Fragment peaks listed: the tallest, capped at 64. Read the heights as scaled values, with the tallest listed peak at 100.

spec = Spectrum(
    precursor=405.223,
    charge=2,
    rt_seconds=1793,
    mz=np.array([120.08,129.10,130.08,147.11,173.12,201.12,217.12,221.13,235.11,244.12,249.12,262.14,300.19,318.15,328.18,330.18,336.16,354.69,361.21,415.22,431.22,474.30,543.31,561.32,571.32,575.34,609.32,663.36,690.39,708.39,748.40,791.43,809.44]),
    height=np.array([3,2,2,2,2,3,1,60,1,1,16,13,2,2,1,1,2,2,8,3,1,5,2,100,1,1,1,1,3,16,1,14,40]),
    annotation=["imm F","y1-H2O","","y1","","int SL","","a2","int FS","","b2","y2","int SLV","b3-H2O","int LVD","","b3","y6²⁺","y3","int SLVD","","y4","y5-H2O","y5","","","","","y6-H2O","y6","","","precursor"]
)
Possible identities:
* TFSLVDK	confident
Elemental formula: C37H60N8O12
Intensity explained: 91%
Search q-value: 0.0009
Measured neutral mass: 808.431 Da

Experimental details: Digestion: trypsin.